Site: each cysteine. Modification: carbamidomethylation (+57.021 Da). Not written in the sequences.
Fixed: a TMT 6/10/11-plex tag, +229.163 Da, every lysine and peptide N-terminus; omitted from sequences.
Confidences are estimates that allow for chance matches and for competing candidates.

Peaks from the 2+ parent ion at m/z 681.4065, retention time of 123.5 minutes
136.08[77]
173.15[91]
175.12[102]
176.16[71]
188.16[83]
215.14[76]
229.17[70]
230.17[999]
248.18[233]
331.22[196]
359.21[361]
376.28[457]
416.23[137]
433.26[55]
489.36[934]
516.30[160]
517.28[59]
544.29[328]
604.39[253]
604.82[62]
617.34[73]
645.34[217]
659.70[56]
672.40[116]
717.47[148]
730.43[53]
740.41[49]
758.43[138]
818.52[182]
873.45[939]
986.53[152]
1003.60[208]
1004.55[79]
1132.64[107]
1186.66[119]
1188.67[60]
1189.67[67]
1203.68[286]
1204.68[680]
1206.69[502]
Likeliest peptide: EGQTLDLK (confidence 99%)
Mods: only the fixed ones
Formula: C54[13C]8H106N12[15N]2O19
Theoretical neutral mass: 1360.7968 Da
Precursor error: +1.2 ppm
Bonds covered: 7 of 7
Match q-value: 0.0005
Protein's organism: Homo sapiens
Termini: one end was not made by the enzyme
Order not fixed by the main ion series: none
What each peak is:
  230.17 tag ion
  873.45 b6
  489.36 y2
  376.28 y1
  359.21 b1
  544.29 b3
  604.39 y3
  645.34 b4
  1003.60 y7
  331.22 a1
  818.52 y5
  516.30 a3
  986.53 b7
  717.47 y4
  758.43 b5
  416.23 b2
  672.40 p-H2O 2+
  215.14 internal TL
  617.34 a4
  730.43 a5
  740.41 b5-H2O

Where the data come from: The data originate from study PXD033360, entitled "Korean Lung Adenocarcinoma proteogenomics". The sample originates from Homo sapiens. Sample details: material: lung tissue; clinical group: never-smoker lung adenocarcinoma without EGFR or ALK alteration; extract: tryptic peptides, high-pH reversed-phase fraction, global proteome; fraction: 8. The protease used was trypsin. Instrument = Q Exactive; fragmentation = HCD.